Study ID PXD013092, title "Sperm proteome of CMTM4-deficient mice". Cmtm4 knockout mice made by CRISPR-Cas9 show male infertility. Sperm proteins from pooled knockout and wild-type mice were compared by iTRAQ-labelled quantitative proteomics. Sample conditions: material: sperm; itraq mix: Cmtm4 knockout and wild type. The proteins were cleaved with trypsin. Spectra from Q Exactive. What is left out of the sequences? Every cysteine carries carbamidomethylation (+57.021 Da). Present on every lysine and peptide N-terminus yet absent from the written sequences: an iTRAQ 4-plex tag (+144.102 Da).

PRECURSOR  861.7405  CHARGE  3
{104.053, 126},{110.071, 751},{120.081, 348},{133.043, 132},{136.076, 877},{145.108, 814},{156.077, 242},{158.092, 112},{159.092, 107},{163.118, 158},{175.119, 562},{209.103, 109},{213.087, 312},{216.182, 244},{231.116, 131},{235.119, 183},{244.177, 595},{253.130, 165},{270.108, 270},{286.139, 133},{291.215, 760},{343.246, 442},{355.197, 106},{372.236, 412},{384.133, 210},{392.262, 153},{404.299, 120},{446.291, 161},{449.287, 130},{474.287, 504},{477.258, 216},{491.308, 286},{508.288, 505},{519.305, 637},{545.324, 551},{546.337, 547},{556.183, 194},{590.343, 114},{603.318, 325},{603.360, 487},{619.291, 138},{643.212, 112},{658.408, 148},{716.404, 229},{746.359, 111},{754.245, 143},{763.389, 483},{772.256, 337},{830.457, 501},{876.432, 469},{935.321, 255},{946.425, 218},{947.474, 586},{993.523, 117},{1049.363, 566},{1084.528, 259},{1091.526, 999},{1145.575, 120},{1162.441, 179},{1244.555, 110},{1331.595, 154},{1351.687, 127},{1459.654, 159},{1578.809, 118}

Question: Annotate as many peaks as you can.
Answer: {"Imm-M": 104.053, "Imm-H": 110.071, "Imm-C(cam)": 133.043, "Imm-Y": 136.076, "intact tag": 145.108, "y1-NH3": 158.092, "y1": 175.119, "int(HA)": 209.103, "a1": 216.182, "int(VM)": 231.116, "b1": 244.177, "int(LGD)": 286.139, "b2": 343.246, "a3": 446.291, "b3": 474.287, "b4": 545.324, "y6": 603.318, "b5": 658.408, "y7": 716.404, "b7": 830.457, "y8": 876.432, "y9": 947.474, "b8": 993.523, "y10": 1084.528, "y11": 1244.555, "y12": 1331.595, "y14": 1459.654}

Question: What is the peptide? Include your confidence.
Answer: VVMALGDYMGASCHACIGGTNVR, confident

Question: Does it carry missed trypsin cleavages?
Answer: No missed cleavages.

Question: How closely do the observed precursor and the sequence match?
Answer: m/z (calc) = 861.7401; error = +0.5 ppm.